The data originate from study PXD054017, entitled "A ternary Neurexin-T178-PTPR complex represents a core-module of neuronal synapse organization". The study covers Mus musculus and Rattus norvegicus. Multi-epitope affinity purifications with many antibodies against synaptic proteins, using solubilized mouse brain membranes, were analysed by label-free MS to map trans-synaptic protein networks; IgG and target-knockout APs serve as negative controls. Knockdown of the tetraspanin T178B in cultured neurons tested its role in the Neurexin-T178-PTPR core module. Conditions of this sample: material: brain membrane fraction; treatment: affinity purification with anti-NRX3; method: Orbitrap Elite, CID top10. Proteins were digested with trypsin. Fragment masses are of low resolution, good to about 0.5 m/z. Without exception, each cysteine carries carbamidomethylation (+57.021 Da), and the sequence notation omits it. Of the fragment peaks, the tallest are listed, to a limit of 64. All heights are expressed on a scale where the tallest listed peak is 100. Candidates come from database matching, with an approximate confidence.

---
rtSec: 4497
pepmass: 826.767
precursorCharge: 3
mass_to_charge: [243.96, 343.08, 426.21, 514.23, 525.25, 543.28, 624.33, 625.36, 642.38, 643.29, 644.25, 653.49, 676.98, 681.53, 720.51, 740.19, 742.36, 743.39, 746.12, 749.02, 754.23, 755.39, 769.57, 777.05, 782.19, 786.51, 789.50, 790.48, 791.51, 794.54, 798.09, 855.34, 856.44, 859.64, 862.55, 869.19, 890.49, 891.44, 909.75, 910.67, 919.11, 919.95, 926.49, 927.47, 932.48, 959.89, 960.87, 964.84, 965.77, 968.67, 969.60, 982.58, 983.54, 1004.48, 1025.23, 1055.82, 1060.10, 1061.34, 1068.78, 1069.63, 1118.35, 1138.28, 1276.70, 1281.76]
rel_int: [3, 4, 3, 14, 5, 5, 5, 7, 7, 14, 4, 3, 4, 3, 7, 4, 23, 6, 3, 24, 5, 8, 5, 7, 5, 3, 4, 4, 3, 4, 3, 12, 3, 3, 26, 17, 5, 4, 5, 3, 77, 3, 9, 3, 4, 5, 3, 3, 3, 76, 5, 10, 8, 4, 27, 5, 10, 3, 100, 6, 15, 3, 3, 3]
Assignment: none found
Measured neutral mass: 2477.279 Da